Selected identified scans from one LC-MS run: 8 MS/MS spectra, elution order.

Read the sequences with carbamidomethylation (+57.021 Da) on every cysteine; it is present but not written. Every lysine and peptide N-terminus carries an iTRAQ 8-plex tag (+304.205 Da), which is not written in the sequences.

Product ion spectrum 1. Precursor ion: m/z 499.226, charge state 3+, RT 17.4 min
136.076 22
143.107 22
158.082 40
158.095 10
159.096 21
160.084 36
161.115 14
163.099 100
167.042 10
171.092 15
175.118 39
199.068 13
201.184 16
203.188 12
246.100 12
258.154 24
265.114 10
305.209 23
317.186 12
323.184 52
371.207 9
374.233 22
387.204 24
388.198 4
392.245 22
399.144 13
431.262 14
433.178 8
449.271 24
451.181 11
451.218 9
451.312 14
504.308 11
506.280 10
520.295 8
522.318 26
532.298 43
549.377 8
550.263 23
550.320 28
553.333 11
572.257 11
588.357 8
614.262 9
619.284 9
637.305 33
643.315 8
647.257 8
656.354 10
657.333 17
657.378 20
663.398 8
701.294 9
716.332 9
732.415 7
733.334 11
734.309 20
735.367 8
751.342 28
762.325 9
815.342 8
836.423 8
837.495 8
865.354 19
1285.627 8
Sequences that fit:
* SGTMNSYEM[Oxidation]R (prob. 0.99)
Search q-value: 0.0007 | Species: Felis catus | Precursor neutral mass: 1494.656 Da | Residues the ladder does not order: Y7-M9
Fragment assignments: 532.30 = b(3)-H2O; 175.12 = y(1); 550.32 = b(3); 751.34 = y(6)-CH4SO; 522.32 = a(3); 449.27 = b(2); 550.26 = y(4)-CH4SO; 136.08 = imm Y; 392.25 = b(1); 431.26 = b(2)-H2O; 158.10 = y(1)-NH3; 614.26 = y(4); 701.29 = y(5); 433.18 = y(3)-H2O; 815.34 = y(6)

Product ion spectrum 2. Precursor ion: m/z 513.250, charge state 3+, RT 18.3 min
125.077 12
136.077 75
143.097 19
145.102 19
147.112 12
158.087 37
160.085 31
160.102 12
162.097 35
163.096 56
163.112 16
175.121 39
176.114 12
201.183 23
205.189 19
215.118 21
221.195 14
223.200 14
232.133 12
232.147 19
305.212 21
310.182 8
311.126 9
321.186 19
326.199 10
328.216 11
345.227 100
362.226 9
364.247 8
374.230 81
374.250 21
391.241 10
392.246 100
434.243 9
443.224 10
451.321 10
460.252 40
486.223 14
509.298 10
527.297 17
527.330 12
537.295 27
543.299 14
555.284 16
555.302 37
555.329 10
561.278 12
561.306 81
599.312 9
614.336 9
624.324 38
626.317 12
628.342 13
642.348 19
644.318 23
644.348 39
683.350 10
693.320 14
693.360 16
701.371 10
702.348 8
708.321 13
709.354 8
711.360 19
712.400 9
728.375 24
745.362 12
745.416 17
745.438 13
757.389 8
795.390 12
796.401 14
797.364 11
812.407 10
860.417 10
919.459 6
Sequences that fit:
* SYSSTM[Oxidation]TDLGR (prob. 0.99)
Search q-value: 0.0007 | Species: Felis catus | Precursor neutral mass: 1536.728 Da | Residues the ladder does not order: S4-T5, L9-G10
Fragment assignments: 392.25 = b(1); 345.23 = y(3); 561.31 = y(5); 136.08 = imm Y; 460.25 = y(4); 175.12 = y(1); 624.32 = b(3)-H2O; 555.30 = b(2); 537.30 = b(2)-H2O; 215.12 = y(2)-NH3; 305.21 = cleaved tag; 642.35 = b(3); 711.36 = b(4)-H2O; 543.30 = y(5)-H2O; 708.32 = y(6); 443.22 = y(4)-NH3; 812.41 = b(5)-H2O; 614.34 = a(3); 364.25 = a(1); 919.46 = y(9)-CH4SO

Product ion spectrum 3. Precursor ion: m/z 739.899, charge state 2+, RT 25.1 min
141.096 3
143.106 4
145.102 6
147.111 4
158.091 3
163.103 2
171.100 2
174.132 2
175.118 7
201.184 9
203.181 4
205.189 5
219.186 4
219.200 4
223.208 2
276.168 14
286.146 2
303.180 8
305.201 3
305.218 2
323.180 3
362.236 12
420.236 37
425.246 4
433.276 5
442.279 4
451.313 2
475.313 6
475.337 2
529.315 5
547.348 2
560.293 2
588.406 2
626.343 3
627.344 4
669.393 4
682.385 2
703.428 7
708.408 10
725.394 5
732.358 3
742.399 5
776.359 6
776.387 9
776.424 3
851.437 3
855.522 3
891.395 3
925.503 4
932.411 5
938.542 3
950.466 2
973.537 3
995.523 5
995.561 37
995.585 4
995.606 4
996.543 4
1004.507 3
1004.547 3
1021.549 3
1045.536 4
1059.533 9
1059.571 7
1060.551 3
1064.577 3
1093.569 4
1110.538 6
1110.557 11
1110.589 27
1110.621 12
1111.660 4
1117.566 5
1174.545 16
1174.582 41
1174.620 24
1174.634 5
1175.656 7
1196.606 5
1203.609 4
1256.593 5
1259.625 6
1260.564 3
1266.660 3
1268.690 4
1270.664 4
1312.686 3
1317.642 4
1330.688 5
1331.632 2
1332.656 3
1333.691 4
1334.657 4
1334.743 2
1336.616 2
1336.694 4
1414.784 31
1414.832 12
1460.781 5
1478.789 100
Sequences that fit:
* GIIDSTVGEQR (prob. 0.90)
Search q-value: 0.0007 | Species: Felis catus | Precursor neutral mass: 1477.783 Da | Residues the ladder does not order: S5-E9
Fragment assignments: 362.24 = b(1); 776.39 = y(7); 303.18 = y(2); 175.12 = y(1); 703.43 = b(4); 475.31 = b(2); 1117.57 = y(10); 158.09 = y(1)-NH3; 1004.51 = y(9); 286.15 = y(2)-NH3; 588.41 = b(3)

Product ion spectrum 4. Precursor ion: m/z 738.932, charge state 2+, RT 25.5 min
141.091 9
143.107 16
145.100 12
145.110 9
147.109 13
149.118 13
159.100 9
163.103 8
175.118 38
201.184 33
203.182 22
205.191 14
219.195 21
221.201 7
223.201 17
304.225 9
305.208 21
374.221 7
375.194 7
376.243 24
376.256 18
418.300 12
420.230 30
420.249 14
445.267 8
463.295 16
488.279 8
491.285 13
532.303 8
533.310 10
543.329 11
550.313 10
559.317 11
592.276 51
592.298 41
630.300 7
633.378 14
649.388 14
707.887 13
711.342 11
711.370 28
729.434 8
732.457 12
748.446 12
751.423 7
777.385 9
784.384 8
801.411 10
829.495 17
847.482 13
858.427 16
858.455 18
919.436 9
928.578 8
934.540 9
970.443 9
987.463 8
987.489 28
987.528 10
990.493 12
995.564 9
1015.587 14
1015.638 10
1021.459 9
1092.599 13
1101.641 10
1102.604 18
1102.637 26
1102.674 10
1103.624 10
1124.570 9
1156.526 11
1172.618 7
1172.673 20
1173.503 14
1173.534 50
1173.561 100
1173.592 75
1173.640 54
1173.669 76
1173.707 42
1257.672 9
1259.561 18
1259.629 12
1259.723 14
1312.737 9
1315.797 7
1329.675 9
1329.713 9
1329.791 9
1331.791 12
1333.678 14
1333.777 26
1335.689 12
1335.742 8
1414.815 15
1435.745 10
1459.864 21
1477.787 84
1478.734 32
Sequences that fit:
* ASSVVVSGTPIR (prob. 0.90)
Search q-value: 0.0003 | Species: Felis catus | Precursor neutral mass: 1475.849 Da | Residues the ladder does not order: V6-S7, G8-T9, P10-I11
Fragment assignments: 175.12 = y(1); 376.24 = b(1); 829.50 = b(6)-H2O; 649.39 = b(4); 1092.60 = b(9); 748.45 = b(5); 543.33 = y(5); 550.31 = b(3); 1101.64 = y(11); 934.54 = b(7); 445.27 = b(2)-H2O; 729.43 = y(7); 532.30 = b(3)-H2O

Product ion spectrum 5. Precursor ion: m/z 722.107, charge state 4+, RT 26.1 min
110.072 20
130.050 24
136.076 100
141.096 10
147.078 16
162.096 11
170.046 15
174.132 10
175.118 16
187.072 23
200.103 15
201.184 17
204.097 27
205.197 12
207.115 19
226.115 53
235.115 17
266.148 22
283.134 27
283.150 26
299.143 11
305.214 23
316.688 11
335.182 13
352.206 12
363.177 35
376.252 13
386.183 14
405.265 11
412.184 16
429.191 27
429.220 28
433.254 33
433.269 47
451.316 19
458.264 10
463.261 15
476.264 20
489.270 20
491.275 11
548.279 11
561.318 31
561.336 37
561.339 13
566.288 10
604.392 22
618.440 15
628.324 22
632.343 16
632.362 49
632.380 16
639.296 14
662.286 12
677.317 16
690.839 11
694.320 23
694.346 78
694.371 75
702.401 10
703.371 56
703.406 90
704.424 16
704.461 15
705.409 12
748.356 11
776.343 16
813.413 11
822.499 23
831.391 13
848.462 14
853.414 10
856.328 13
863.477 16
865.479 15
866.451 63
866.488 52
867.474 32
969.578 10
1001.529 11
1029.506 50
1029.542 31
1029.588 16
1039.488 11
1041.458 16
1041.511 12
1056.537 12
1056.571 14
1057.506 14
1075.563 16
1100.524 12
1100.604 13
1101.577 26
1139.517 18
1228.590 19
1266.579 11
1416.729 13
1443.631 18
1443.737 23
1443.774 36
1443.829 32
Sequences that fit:
* QQAAYYAQTSPQGMPQHPPAPQGQ (prob. 0.90)
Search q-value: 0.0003 | Species: Felis catus | Precursor neutral mass: 2884.399 Da | Residues the ladder does not order: A7-S10, P11-M14, P15-H17, P18-Q22
Fragment assignments: 136.08 = imm Y; 703.41 = b(4); 694.35 = y(7); 866.45 = b(5); 632.36 = b(3); 433.27 = b(1); 561.34 = b(2); 363.18 = int. PQH; 1029.54 = b(6); 204.10 = y(2); 130.05 = y(1)-NH3; 187.07 = y(2)-NH3; 305.21 = cleaved tag; 628.32 = int. PQHPPA; 110.07 = imm H; 677.32 = y(7)-NH3; 147.08 = y(1); 412.18 = y(4)-NH3; 848.46 = b(5)-H2O; 639.30 = int. PQGMPQ; 1416.73 = b(10); 1056.54 = y(10); 1039.49 = y(10)-NH3

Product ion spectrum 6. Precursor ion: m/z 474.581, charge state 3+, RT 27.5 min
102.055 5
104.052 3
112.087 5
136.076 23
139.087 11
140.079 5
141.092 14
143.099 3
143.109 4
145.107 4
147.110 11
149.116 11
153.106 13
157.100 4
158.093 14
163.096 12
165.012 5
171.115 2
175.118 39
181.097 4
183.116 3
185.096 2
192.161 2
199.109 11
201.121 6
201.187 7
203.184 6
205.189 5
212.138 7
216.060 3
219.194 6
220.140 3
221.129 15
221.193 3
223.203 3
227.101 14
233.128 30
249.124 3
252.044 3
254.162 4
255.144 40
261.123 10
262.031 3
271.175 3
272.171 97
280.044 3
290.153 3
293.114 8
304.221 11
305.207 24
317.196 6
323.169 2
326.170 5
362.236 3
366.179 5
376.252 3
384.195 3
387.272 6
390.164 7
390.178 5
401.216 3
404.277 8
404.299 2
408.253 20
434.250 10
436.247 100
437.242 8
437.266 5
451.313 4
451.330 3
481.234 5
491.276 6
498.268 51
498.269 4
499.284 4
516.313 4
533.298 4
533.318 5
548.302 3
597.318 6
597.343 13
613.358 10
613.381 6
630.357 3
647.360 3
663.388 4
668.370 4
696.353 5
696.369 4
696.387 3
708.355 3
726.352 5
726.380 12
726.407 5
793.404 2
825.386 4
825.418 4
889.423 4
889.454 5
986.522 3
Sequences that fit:
* MPYEVPEPR (prob. 0.99)
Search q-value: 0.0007 | Species: Felis catus | Precursor neutral mass: 1420.721 Da | Residues the ladder does not order: none
Fragment assignments: 436.25 = b(1); 272.17 = y(2); 498.27 = y(4); 255.14 = y(2)-NH3; 175.12 = y(1); 233.13 = int. PY-CO; 136.08 = imm Y; 408.25 = a(1); 158.09 = y(1)-NH3; 227.10 = int. PE; 597.34 = y(5); 726.38 = y(6); 199.11 = int. PE-CO; 261.12 = int. PY; 293.11 = int. YE; 390.16 = int. PYE; 889.45 = y(7); 481.23 = y(4)-NH3; 326.17 = int. EVP; 102.06 = imm E; 112.09 = imm R-NH3; 825.42 = b(4); 668.37 = a(3); 254.16 = y(2)-H2O; 533.30 = b(2); 696.37 = b(3); 104.05 = imm M; 708.36 = y(6)-H2O; 384.20 = y(3)-NH3; 401.22 = y(3)

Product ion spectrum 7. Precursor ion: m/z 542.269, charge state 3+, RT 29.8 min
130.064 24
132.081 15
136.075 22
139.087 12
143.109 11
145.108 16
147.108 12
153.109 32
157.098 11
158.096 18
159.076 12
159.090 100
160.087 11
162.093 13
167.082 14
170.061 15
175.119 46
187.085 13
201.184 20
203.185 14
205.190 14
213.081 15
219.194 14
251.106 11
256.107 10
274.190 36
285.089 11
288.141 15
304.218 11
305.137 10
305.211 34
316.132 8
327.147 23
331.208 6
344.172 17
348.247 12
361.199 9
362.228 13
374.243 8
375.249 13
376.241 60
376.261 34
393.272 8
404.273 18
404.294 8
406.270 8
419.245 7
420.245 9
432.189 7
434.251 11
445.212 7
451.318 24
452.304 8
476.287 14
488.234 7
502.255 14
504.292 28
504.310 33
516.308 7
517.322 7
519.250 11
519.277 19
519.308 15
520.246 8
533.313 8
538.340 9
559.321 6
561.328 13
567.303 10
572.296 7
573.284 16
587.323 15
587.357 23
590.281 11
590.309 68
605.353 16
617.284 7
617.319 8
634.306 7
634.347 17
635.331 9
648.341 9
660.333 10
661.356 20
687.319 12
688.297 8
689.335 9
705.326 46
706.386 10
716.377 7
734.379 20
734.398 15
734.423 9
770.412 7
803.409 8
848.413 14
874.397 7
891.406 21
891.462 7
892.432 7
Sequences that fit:
* VDDMTAAPMDVR (prob. 0.90)
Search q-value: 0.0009 | Species: Felis catus | Precursor neutral mass: 1623.785 Da | Residues the ladder does not order: M4-A7, M9-D10
Fragment assignments: 175.12 = y(1); 274.19 = y(2); 305.21 = cleaved tag; 404.27 = b(1); 158.10 = y(1)-NH3; 634.35 = b(3); 519.31 = b(2); 848.41 = b(5)-H2O; 520.25 = y(4); 617.32 = y(5)

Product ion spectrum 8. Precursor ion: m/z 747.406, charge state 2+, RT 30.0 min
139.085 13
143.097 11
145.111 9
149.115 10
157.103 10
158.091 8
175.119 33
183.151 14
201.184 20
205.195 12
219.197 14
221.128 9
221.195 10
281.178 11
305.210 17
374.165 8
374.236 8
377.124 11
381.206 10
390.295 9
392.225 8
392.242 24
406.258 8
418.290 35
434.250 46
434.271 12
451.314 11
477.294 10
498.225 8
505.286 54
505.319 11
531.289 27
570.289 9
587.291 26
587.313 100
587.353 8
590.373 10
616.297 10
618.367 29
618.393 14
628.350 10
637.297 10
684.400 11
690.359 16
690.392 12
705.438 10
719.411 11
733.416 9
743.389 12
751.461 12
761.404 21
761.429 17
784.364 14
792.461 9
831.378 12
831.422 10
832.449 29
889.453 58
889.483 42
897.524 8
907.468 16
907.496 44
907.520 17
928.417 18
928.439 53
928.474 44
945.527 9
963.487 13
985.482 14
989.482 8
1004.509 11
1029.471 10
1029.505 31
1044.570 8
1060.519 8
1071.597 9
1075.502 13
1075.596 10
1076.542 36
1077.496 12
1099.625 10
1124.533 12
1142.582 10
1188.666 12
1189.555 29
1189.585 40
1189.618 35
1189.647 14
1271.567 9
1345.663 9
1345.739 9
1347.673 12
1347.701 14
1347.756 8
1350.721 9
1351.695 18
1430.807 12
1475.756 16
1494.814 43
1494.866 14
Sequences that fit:
* LSSLSDPVSER (prob. 0.99)
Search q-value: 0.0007 | Species: Felis catus | Precursor neutral mass: 1492.797 Da | Residues the ladder does not order: S3-L4, P7-E10
Fragment assignments: 587.31 = y(5); 907.50 = b(6); 889.48 = b(6)-H2O; 1076.54 = y(10); 418.29 = b(1); 175.12 = y(1); 305.21 = cleaved tag; 505.32 = b(2); 705.44 = b(4); 792.46 = b(5); 390.30 = a(1); 570.29 = y(5)-NH3; 158.09 = y(1)-NH3; 989.48 = y(9); 374.17 = y(3)-NH3

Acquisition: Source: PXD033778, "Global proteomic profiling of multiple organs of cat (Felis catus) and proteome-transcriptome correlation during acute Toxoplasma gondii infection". Sample species: Felis catus. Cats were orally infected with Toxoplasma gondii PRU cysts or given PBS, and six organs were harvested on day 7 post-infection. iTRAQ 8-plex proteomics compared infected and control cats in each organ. The sample: time: 7 days post-infection. Cleaved with trypsin. Measurements were performed with TripleTOF 5600 as the instrument.